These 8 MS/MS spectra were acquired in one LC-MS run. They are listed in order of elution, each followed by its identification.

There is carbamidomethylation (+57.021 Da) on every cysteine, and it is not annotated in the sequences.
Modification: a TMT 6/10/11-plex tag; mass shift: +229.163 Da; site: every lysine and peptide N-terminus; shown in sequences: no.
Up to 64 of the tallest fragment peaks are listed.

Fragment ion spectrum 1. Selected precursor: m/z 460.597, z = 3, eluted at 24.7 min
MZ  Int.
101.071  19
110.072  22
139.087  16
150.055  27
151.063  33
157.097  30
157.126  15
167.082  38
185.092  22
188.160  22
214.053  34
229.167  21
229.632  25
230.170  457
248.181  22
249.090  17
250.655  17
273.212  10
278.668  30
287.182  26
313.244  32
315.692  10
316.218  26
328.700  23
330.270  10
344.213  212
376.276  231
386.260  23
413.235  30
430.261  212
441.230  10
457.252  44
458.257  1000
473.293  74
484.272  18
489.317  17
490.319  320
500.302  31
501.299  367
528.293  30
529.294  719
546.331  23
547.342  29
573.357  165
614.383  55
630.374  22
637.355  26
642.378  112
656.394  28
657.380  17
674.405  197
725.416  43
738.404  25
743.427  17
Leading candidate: NNAITM(ox)NK
How sure: 99%
Runners-up: none in contention
Identified fragments: 376.276 y1, 490.319 y2, 637.355 y3, 738.404 y4, 344.213 b1, 458.257 b2, 529.294 b3, 642.378 b4, 743.427 b5, 473.293 y2-NH3, 573.357 y3-CH4SO, 674.405 y4-CH4SO, 441.230 b2-NH3, 725.416 b5-H2O, 316.218 a1, 430.261 a2, 501.299 a3, 614.383 a4, 249.090 internal-TM(ox), 230.170 tag ion

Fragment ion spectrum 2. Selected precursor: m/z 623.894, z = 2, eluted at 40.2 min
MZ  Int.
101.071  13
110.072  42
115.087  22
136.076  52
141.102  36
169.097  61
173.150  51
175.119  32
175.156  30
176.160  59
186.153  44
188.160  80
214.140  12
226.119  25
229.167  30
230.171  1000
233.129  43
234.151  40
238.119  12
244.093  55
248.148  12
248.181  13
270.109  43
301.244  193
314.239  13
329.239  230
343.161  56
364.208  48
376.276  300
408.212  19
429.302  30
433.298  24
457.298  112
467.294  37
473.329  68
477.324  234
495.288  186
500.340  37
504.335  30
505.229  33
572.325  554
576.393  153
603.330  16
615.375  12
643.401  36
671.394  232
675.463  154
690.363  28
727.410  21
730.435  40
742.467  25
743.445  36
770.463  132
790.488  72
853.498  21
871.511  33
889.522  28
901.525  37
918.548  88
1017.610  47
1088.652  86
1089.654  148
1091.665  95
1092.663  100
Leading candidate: VQDVVTK
How sure: 99%
Runners-up: none in contention
Identified fragments: 376.276 y1, 477.324 y2, 576.393 y3, 675.463 y4, 790.488 y5, 918.548 y6, 329.239 b1, 457.298 b2, 572.325 b3, 671.394 b4, 770.463 b5, 871.511 b6, 901.525 y6-NH3, 853.498 b6-H2O, 301.244 a1, 429.302 a2, 643.401 a4, 742.467 a5, 615.375 prec-NH3^2, 244.093 internal-QD, 343.161 internal-QDV, 101.071 Imm-Q, 230.171 tag ion

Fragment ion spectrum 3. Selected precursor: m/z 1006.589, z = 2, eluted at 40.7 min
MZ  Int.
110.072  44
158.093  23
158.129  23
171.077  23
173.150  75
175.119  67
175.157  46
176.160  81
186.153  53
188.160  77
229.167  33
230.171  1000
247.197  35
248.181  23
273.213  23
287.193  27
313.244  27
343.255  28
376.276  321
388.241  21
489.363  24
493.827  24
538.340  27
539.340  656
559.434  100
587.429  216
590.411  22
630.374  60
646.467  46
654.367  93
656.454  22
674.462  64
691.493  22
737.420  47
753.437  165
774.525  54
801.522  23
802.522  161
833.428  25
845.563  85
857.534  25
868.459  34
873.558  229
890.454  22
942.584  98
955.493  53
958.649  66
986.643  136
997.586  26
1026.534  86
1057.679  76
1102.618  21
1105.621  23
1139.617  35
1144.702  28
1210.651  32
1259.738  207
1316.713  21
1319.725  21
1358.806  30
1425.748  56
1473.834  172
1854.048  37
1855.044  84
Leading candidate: KSQAIASDVDYK
How sure: 99%
Runners-up: none in contention
Identified fragments: 376.276 y1, 539.340 y2, 654.367 y3, 753.437 y4, 868.459 y5, 955.493 y6, 1026.534 y7, 1139.617 y8, 1210.651 y9, 1425.748 y11, 587.429 b1, 674.462 b2, 802.522 b3, 873.558 b4, 986.643 b5, 1057.679 b6, 1144.702 b7, 1259.738 b8, 630.374 b8^2, 1358.806 b9, 1473.834 b10, 737.420 b10^2, 656.454 b2-H2O, 559.434 a1, 646.467 a2, 774.525 a3, 845.563 a4, 958.649 a5, 997.586 prec-H2O^2, 230.171 tag ion

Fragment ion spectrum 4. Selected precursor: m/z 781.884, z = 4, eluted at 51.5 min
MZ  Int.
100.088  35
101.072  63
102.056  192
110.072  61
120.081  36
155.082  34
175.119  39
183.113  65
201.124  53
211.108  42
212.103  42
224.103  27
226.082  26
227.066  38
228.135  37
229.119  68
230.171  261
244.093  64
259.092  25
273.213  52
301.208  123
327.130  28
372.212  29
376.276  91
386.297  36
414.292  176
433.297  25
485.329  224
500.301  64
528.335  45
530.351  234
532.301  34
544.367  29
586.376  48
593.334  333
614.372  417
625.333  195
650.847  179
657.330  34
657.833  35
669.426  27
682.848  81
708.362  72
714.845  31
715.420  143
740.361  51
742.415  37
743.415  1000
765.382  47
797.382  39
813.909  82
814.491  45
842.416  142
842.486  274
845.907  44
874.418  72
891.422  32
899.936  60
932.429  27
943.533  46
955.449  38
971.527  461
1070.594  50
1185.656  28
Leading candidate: ALAEEVEVQDGPNDDGEM(ox)FM(ox)RPGK
How sure: 99%
Runners-up: none in contention
Identified fragments: 376.276 y1, 433.297 y2, 530.351 y3, 657.330 y9^2, 714.845 y10^2, 301.208 b1, 414.292 b2, 485.329 b3, 614.372 b4, 743.415 b5, 842.486 b6, 971.527 b7, 1070.594 b8, 669.426 y4-NH3, 625.333 y9-CH4SO^2, 682.848 y10-CH4SO^2, 273.213 a1, 386.297 a2, 586.376 a4, 715.420 a5, 814.491 a6, 943.533 a7, 155.082 internal-GP, 201.124 internal-EV-CO, 211.108 internal-EV-H2O, 212.103 internal-PN, 228.135 internal-VQ, 229.119 internal-EV, 244.093 internal-QD, 259.092 internal-EE, 327.130 internal-PND, 101.072 Imm-Q, 102.056 Imm-E, 120.081 Imm-F, 230.171 tag ion, 657.833 y9^2 13C

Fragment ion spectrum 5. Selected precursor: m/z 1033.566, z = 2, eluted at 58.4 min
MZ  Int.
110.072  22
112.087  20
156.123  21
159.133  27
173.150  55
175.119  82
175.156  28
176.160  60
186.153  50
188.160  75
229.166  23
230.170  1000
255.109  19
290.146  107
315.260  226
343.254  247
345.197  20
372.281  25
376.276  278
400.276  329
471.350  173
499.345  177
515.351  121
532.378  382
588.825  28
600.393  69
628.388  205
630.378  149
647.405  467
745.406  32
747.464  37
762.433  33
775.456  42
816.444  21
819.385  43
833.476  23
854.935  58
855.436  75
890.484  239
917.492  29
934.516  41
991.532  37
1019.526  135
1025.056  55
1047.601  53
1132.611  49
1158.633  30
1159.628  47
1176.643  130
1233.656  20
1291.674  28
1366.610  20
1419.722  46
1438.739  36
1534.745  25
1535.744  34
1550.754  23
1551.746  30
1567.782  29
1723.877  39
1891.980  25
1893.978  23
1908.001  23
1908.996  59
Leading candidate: LGVEFDEITADDRK
How sure: 99%
Runners-up: none in contention
Identified fragments: 376.276 y1, 532.378 y2, 647.405 y3, 762.433 y4, 833.476 y5, 934.516 y6, 1047.601 y7, 1176.643 y8, 588.825 y8^2, 1291.674 y9, 1438.739 y10, 1567.782 y11, 1723.877 y13, 343.254 b1, 400.276 b2, 499.345 b3, 628.388 b4, 775.456 b5, 890.484 b6, 1019.526 b7, 1132.611 b8, 1233.656 b9, 1419.722 b11, 1534.745 b12, 515.351 y2-NH3, 630.378 y3-NH3, 745.406 y4-NH3, 816.444 y5-NH3, 917.492 y6-NH3, 1158.633 y8-H2O, 1550.754 y11-NH3, 315.260 a1, 372.281 a2, 471.350 a3, 600.393 a4, 747.464 a5, 991.532 a7, 1025.056 prec-NH3^2, 112.087 Imm-R-NH3, 230.170 tag ion, 1535.744 b12 13C, 1551.746 y11-NH3 13C

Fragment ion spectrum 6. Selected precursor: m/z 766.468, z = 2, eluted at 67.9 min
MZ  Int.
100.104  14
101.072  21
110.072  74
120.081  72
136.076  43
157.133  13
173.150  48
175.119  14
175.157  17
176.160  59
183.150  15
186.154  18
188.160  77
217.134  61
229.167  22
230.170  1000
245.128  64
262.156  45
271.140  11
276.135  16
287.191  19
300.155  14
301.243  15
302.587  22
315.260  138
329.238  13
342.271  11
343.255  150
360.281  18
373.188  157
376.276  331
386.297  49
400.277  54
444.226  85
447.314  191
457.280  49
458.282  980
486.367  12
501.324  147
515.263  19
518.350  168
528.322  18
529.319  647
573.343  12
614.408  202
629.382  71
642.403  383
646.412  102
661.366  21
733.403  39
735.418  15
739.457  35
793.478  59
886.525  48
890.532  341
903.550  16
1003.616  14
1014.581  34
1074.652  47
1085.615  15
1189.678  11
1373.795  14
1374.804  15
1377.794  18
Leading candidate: LDALPFQAAK
How sure: 99%
Runners-up: none in contention
Identified fragments: 376.276 y1, 447.314 y2, 518.350 y3, 646.412 y4, 793.478 y5, 890.532 y6, 1003.616 y7, 1074.652 y8, 1189.678 y9, 343.255 b1, 458.282 b2, 529.319 b3, 642.403 b4, 739.457 b5, 886.525 b6, 1014.581 b7, 1085.615 b8, 629.382 y4-NH3, 315.260 a1, 501.324 a3, 614.408 a4, 217.134 internal-PF-CO, 245.128 internal-PF, 271.140 internal-QAA, 276.135 internal-FQ, 300.155 internal-DAL, 373.188 internal-PFQ, 444.226 internal-PFQA, 515.263 internal-PFQAA, 101.072 Imm-Q, 120.081 Imm-F, 230.170 tag ion

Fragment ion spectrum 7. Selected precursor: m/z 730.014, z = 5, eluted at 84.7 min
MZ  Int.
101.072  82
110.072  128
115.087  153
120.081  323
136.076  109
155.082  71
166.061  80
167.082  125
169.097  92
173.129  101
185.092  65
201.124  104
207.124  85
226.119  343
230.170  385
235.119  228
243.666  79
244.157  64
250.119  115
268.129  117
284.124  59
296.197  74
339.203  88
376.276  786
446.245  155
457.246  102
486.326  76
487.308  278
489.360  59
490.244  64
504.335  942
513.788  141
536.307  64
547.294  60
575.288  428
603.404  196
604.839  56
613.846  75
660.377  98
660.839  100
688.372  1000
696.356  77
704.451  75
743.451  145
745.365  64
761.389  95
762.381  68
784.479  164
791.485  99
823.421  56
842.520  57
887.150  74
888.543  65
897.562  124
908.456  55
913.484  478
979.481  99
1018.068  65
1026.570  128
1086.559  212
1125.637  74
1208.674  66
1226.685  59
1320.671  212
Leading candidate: TDELPQLVTLPHPNLHGPEILDVPSTVQK
How sure: 99%
Runners-up: none in contention
Identified fragments: 376.276 y1, 504.335 y2, 603.404 y3, 704.451 y4, 791.485 y5, 888.543 y6, 446.245 b2, 575.288 b3, 688.372 b4, 913.484 b6, 1026.570 b7, 1125.637 b8, 1226.685 b9, 1018.068 b16^2, 887.150 b22^3, 486.326 y2-H2O, 487.308 y2-NH3, 244.157 y2-NH3^2, 1208.674 b9-H2O, 547.294 a3, 660.377 a4, 155.082 internal-GP, 167.082 internal-PS-H2O, 173.129 internal-VT-CO, 185.092 internal-PS, 201.124 internal-VT, 207.124 internal-PH-CO, 226.119 internal-PQ, 235.119 internal-PH, 284.124 internal-GPE, 339.203 internal-LPQ, 696.356 internal-PHPNLH, 101.072 Imm-Q, 110.072 Imm-H, 230.170 tag ion

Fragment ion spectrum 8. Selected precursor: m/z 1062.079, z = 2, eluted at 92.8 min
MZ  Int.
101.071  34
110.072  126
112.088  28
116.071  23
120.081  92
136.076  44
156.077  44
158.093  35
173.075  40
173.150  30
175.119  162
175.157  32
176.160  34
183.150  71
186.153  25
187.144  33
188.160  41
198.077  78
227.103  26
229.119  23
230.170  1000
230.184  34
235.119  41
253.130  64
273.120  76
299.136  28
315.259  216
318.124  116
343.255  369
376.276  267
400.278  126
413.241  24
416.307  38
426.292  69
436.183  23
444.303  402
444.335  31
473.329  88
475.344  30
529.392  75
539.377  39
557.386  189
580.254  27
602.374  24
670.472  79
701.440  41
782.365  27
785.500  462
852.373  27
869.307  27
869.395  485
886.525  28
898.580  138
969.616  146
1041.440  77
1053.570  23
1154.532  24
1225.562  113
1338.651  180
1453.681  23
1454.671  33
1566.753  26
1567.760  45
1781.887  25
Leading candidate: LTILDLALGDSGQYVCR
How sure: 99%
Runners-up: none in contention
Identified fragments: 175.119 y1, 782.365 y6, 869.395 y7, 1041.440 y9, 1154.532 y10, 1225.562 y11, 1338.651 y12, 1453.681 y13, 1566.753 y14, 343.255 b1, 444.303 b2, 557.386 b3, 670.472 b4, 785.500 b5, 898.580 b6, 969.616 b7, 158.093 y1-NH3, 318.124 y2-NH3, 580.254 y4-NH3, 852.373 y7-NH3, 426.292 b2-H2O, 539.377 b3-H2O, 315.259 a1, 416.307 a2, 529.392 a3, 1053.570 prec-NH3^2, 229.119 internal-LD, 273.120 internal-SGQ, 413.241 internal-LDLA, 436.183 internal-SGQY, 101.071 Imm-Q, 112.088 Imm-R-NH3, 136.076 Imm-Y, 230.170 tag ion, 1567.760 y14 13C

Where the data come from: The sample analysed here came from Mus musculus. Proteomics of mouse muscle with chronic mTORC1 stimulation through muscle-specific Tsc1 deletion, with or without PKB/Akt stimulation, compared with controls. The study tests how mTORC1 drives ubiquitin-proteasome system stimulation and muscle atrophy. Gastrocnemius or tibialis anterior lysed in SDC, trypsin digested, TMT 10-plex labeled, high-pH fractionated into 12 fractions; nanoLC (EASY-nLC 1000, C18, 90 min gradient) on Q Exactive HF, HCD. Sample details: material: skeletal muscle. The proteins were cleaved with trypsin. MS instrument: Q Exactive HF.